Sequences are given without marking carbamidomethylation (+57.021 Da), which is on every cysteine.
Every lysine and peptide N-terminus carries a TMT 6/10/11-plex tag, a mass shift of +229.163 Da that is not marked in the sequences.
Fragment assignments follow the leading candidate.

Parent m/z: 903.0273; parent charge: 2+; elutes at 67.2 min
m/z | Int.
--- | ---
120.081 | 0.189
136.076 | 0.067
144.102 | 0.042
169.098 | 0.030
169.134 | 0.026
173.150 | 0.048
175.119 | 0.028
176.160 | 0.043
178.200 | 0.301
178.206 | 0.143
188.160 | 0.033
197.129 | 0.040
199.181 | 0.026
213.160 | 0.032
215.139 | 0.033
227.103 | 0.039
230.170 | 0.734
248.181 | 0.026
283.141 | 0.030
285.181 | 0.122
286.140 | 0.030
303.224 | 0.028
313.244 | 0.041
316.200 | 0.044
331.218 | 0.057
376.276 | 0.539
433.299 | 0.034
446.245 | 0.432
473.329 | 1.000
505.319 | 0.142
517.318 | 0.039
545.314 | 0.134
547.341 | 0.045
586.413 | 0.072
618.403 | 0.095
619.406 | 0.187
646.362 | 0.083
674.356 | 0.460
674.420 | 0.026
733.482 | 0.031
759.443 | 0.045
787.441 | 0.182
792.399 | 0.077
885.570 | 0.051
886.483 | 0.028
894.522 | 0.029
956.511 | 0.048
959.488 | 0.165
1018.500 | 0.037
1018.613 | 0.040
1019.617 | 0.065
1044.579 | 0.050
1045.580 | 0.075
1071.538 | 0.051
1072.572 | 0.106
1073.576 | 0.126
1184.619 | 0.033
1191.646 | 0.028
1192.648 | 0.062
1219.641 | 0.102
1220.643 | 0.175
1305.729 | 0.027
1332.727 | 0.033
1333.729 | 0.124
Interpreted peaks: 120.081 F immonium | 230.170 whole tag | 286.140 int IN(deam)G | 303.224 a1 | 331.218 b1 | 376.276 y1 | 446.245 b2 | 473.329 y2 | 517.318 a3 | 545.314 b3 | 586.413 y3 | 646.362 a4 | 674.356 b4 | 733.482 y4 | 759.443 a5 | 787.441 b5 | 894.522 parent-NH3^2 | 959.488 b7 | 1018.613 y7 | 1044.579 a8 | 1072.572 b8 | 1073.576 b8 iso1 | 1191.646 a9 | 1219.641 b9 | 1332.727 b10
Top hit: TDVEIN(deam)GLFIPK (very likely)
Molecular formula: C78[13C]8H139N15[15N]2O24; Error: +0.7 ppm; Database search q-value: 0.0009; From protein: Cytochrome P450 3A13 (Cyp3a13, Q64464); Position in protein: 379-390; Protein's organism: Mus musculus; Measured neutral mass: 1804.040 Da

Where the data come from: Sample source (organism): Mus musculus. Recorded for this sample: run type: fraction series; material: liver; genotype: Hlcs floxed; time: 24 h fasted; tmt mix: eGFP-injected control and iCre-injected Hlcs liver knockout; fraction: 4. Digestion protease: trypsin. Data were collected with HCD fragmentation on Orbitrap Fusion Lumos.